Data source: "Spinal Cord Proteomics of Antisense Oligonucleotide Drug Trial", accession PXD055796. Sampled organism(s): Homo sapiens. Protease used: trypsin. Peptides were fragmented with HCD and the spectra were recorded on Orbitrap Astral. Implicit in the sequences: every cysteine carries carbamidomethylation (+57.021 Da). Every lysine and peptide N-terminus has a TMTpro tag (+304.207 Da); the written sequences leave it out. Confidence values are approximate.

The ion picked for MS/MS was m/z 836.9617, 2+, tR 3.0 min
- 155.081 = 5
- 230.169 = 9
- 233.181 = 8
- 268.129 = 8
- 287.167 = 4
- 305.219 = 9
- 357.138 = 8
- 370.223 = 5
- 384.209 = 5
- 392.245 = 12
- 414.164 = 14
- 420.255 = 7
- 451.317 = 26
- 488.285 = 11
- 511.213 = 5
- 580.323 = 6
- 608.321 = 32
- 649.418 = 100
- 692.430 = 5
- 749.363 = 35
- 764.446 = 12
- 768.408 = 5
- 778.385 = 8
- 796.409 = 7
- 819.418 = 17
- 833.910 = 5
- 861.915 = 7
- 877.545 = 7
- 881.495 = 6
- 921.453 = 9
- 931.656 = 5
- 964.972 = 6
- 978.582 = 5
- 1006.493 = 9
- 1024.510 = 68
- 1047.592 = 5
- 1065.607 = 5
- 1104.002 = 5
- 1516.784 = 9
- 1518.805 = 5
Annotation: 392.245 = b1, 451.317 = y1, 580.323 = a3, 608.321 = b3, 649.418 = y3, 764.446 = y4, 768.408 = a5, 778.385 = b5-H2O, 796.409 = b5, 978.582 = y6, 1006.493 = b7-H2O, 1024.510 = b7, 1047.592 = y7-H2O, 1065.607 = y7
First choice: SSESTLDPTK - confident, 99%
PTMs: only the fixed ones
Molecular formula: C59[13C]14H123N13[15N]4O26
Mass error: -5.2 ppm
Backbone bonds with an ion: 7 of 9
Source protein: Fibrillin-1 (FBN1, P35555)
Location: 833-842
Protein's organism: Homo sapiens
Precursor neutral mass: 1671.909 Da